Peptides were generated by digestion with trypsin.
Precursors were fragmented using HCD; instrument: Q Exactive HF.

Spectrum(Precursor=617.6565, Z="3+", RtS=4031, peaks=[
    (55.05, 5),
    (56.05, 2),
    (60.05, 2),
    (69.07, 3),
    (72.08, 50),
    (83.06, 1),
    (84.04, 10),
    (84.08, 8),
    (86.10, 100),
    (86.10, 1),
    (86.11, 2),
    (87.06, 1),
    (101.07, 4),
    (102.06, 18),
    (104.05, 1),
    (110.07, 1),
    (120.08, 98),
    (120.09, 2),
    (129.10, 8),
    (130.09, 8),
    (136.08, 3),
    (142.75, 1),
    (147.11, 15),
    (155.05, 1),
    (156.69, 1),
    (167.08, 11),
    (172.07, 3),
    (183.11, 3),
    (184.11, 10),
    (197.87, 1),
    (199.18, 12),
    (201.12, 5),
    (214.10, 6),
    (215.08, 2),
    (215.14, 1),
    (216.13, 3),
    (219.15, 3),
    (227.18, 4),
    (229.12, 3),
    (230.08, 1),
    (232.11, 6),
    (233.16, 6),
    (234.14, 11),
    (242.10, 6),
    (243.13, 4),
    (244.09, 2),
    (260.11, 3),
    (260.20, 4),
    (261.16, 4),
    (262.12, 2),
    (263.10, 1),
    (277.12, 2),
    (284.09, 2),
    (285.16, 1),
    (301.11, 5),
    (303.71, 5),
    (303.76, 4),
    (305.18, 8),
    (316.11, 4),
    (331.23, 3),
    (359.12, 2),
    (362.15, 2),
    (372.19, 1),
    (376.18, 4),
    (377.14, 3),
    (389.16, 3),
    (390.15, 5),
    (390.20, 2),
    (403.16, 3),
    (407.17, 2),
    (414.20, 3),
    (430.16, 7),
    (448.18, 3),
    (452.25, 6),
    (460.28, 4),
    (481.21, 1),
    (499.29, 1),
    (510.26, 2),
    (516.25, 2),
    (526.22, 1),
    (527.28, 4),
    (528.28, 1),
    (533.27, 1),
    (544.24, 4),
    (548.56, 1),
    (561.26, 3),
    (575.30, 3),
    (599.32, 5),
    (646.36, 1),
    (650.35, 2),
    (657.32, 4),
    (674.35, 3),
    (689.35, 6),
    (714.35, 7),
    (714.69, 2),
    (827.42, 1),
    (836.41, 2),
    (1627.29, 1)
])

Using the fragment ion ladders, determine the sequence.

The precursor at m/z 617.6565 with charge 3+ has a neutral mass of 1849.948 Da.

y-ion series, C-terminus onward, starting at 19.018 (water plus a proton):
y1 147.11: +128.09 = K
y2 260.20: +113.09 = L/I
y3 331.23: +71.03 = A
y4 460.28: +129.05 = E
y5 575.30: +115.02 = D
y6 689.35: +114.05 = N
y7 836.41: +147.06 = F
Mass difference, last y ion to MH+: 1014.54 = a stretch that the mass alone does not identify

For the b series, read from the N-terminus and start from a proton (1.007):
b2 227.18: +226.17 = possibly L/I + L/I
b? 527.28: +300.10 = a stretch that the mass alone does not identify
b? 674.35: +147.07 = F

Across the two ladders, b 674.35 to the complement of y 836.41: 341.20 = a stretch that the mass alone does not identify

That gives (226.17 Da)(300.10 Da)F(341.20 Da)FNDEALK; these steps do not settle the rest. Each L may be isoleucine.

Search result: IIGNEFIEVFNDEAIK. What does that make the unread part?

The gap of 226.17 is II, calculated 226.168.
The gap of 300.10 is GNE, calculated 300.107.
The gap of 341.20 is IEV, calculated 341.195.
The whole peptide comes to 1849.946 Da, against 1849.948 measured.

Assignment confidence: confident, 99%
Fragment annotation:
86.10 → immonium L/I
120.08 → immonium F
72.08 → immonium V
102.06 → immonium E
147.11 → y1
199.18 → a2
84.04 → immonium E-18
129.10 → y1-18
84.08 → immonium K-17
130.09 → y1-17
430.16 → int NDEA
689.35 → y6
233.16 → int FI-28
301.11 → int GNE
201.12 → int EV-28
260.20 → y2
227.18 → b2
460.28 → y4
527.28 → b5
243.13 → int IE
657.32 → b6-17
261.16 → int FI
316.11 → int DEA
376.18 → int EVF
448.18 → int GNEF
331.23 → y3
575.30 → y5
414.20 → int IGNE
229.12 → int EV
674.35 → b6
172.07 → int GN
377.14 → int FND
277.12 → int EF
836.41 → y7
244.09 → int NE
359.12 → int NDE
262.12 → int FN
510.26 → b5-17
390.20 → int EFI
285.16 → int IGN
87.06 → immonium N
230.08 → int ND
372.19 → int EFI-18
646.36 → a6
215.14 → int IE-28
499.29 → a5